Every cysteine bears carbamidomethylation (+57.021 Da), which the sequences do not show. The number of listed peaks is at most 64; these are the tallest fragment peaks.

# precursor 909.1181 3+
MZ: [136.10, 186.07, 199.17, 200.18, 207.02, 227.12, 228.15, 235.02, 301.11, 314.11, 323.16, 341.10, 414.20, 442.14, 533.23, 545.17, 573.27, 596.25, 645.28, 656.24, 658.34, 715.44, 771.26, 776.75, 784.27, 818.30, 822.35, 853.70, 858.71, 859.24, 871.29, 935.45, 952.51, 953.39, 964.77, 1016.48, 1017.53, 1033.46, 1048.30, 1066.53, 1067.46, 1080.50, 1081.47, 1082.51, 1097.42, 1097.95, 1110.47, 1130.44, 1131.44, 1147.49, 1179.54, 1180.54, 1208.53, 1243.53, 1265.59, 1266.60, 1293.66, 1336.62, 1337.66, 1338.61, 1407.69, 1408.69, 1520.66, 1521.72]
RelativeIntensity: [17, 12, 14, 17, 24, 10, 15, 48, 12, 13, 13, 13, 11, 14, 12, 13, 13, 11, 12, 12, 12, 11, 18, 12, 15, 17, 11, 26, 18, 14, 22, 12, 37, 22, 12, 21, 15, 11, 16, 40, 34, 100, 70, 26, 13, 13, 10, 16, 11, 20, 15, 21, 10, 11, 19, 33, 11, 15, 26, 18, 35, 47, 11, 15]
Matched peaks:
mz,ion
1080.50,y9
1208.53,y10
1265.59,y11
1336.62,y12
1407.69,y13
1520.66,y14
1033.46,y18 2+
235.02,b2
228.15,y2-H2O
207.02,a2
533.23,y4 or b5
1097.42,y19 2+ or b20 2+
136.10,immonium Y
1081.47,y9 M+1
What it could be:
1. AYAQVQDENWIAAGKPTFTTWTAR | 98%
Mods: none
Formula: C124H181N33O37
Precursor mass error: +1.0 ppm
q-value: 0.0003
Observed mass: 2724.332 Da

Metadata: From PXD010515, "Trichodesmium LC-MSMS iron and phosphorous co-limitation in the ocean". The specimen is from Trichodesmium erythraeum IMS101. Experimental condition: strain: IMS101. The peptides come from proteins digested with trypsin. Acquired on Orbitrap Fusion. MS2 resolution: low (0.5 m/z tolerance).